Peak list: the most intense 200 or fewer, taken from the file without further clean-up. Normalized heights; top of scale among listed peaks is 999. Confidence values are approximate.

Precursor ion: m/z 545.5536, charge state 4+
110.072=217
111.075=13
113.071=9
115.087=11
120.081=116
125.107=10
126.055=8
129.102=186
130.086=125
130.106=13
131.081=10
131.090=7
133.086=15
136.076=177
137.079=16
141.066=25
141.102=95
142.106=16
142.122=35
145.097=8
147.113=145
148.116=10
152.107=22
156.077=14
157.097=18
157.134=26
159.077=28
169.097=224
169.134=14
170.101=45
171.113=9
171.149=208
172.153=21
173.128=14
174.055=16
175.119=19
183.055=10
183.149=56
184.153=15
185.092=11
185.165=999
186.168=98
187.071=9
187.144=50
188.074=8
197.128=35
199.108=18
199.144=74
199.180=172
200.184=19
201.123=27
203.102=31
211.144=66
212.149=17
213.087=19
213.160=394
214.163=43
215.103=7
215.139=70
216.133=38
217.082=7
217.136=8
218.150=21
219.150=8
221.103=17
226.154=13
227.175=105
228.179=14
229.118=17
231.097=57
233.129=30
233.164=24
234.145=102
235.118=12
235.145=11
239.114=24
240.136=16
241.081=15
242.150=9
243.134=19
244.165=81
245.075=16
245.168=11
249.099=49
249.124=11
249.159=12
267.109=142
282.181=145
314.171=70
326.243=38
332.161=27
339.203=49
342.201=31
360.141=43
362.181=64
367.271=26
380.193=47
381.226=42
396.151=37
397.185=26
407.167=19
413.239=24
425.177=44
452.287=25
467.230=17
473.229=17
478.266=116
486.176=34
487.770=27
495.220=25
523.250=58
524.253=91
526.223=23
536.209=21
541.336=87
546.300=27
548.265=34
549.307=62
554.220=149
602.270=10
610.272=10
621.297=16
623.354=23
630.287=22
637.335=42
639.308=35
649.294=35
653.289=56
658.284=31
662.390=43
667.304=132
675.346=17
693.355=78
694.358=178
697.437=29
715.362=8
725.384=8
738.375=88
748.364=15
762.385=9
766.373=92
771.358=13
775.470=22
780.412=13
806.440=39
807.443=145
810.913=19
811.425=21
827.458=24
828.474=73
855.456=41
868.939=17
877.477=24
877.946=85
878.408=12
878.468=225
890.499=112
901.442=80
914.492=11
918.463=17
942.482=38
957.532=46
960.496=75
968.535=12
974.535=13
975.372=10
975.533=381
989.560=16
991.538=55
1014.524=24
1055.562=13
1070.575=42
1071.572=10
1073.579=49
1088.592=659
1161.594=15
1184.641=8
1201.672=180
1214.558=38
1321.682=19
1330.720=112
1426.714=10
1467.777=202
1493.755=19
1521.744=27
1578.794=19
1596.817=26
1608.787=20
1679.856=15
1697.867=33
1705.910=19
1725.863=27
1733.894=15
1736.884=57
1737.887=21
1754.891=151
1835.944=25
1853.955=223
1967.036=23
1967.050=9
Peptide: VLLVGTEHELPYMRPPLSK
Est. probability: 99%
Formula: C100H163N25O27S | Share of listed intensity explained: 53% | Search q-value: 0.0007 | Precursor neutral mass: 2178.185 Da | Order not fixed by the main ion series: V1-L2, P15-L17
Matched peaks: a2 185.165; y9 1088.592; b2 213.160; y16 1853.955; H immonium 110.072; y12 1467.777; y1-H2O 129.102; y10 1201.672; Y immonium 136.076; internal LL-CO 199.180; y15 1754.891; y1 147.113; internal EH 267.109; y1-NH3 130.086; y11 1330.720; internal LL 227.175; y2 234.145; a2 isotope 186.168; y5 541.336; y15++ 877.946; y7 828.474; internal EL-CO 215.139; internal LP 211.144; internal HEL-H2O 362.181; internal TE 231.097; y15-H2O 1736.884; internal LP-CO 183.149; y8 991.538; internal EH-H2O 249.099; internal HEL 380.193; internal GTEH 425.177; b2 isotope 214.163; y9-H2O 1070.575; y2-H2O 216.133; b3 326.243; internal EHE 396.151; internal PYMR 548.265; y14 1697.867; internal TE-CO 203.102; y6 697.437; internal GT 159.077; internal LS 201.123; y13 1596.817; internal GT-H2O 141.066; y16-H2O 1835.944; internal EH-CO 239.114; y17 1967.036; b14-NH3++ 811.425; y15-H2O isotope 1737.887; internal EL 243.134; internal TE-H2O 213.087; internal LL-CO isotope 200.184; internal VG 157.097; internal LP isotope 212.149; y15-H2O++ 868.939; Y immonium isotope 137.079; y14-H2O 1679.856; internal LP-CO isotope 184.153; internal LL isotope 228.179; internal LS-CO 173.128; y1-H2O isotope 130.106; H immonium isotope 111.075; y9-H2O isotope 1071.572; internal GT-CO 131.081; y1 isotope 148.116; y10-NH3 1184.641; y12-H2O++ 725.384; y2-H2O isotope 217.136; y1-NH3 isotope 131.090

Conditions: Species listed for the study: Spodoptera frugiperda and Trichoplusia ni. Conditions of this sample: strain: Sf21; material: cells; extract: tryptic peptides, high pH reversed-phase prefractionated; method: MaxQuant Andromeda peak list, HCD FTMS. The protease here was trypsin. Charge deconvolution was applied to those fragments whose charge was readable.